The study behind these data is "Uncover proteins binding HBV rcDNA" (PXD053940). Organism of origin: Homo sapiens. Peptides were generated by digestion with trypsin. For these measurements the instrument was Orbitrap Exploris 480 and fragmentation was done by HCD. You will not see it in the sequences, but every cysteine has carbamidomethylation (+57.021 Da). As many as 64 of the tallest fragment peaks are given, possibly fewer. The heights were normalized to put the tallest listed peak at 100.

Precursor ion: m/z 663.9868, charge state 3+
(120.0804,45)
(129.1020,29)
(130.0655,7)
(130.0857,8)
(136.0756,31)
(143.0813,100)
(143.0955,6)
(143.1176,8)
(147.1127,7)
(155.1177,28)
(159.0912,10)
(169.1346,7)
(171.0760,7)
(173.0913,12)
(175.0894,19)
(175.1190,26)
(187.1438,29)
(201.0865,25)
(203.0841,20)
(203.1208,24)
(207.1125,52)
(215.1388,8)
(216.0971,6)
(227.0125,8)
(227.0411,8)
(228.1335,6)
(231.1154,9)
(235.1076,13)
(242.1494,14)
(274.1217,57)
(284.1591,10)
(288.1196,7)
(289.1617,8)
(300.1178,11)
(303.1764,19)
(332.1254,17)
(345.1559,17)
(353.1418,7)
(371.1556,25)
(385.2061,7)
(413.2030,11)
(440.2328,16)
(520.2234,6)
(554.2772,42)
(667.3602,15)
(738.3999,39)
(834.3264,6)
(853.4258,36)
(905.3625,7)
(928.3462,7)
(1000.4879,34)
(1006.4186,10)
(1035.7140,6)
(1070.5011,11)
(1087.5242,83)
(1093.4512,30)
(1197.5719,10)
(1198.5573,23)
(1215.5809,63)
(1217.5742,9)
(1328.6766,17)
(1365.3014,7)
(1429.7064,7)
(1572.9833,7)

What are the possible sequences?
1) [Carbamyl]-VMAESTIQSFDAINHQR (0.90)

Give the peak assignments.
120.0804: F immonium, 143.0813: b1, 173.0913: internal-AE-28, 175.0894: internal-MA-28, 175.1190: y1, 187.1438: internal-TI-28, 201.0865: internal-AE, 203.0841: internal-MA, 207.1125: internal-SF-28, 215.1388: internal-TI, 216.0971: internal-QS, 228.1335: internal-IN, 235.1076: internal-SF, 242.1494: internal-IQ, 274.1217: b2, 288.1196: internal-AES, 303.1764: y2, 332.1254: internal-MAE, 345.1559: b3, 440.2328: y3, 554.2772: y4, 667.3602: y5, 738.3999: y6, 853.4258: y7, 1000.4879: y8, 1070.5011: y9-17, 1087.5242: y9, 1197.5719: y10-18, 1198.5573: y10-17, 1215.5809: y10, 1328.6766: y11, 1429.7064: y12

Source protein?
Paternally-expressed gene 3 protein (PEG3, Q9GZU2), residues 801 to 817.

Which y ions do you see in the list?
y1, y2, y3, y4, y5, y6, y7, y8, y9, y10, y11 and y12.

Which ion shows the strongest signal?
The signal at m/z 143.0813 is annotated b1: the first residue (V), charge 1+.